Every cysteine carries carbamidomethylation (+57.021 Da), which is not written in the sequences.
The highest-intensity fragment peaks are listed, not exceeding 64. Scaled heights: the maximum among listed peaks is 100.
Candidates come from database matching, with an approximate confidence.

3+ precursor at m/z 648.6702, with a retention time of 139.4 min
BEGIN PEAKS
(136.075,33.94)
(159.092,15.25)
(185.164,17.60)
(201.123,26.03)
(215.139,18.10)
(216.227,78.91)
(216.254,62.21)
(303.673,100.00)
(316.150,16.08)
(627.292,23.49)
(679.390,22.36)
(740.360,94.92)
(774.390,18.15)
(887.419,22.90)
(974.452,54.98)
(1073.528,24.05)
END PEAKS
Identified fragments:
215.139  a2
316.150  int(SLD)
627.292  b6-H2O
740.360  y7
887.419  y8
974.452  y9
1073.528  y10
Best candidate: ELSLDSLIVSFGFSTSNK - tentative
Observed mass: 1942.989 Da

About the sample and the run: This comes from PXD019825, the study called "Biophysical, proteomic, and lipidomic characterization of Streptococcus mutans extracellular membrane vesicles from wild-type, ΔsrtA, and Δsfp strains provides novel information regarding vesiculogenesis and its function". The biological material was derived from Streptococcus mutans serotype C. Sample details: material: cytoplasmic membrane; medium: Terleckyj defined medium; genotype: wild type. Protease: trypsin. Data acquired on Q Exactive HF.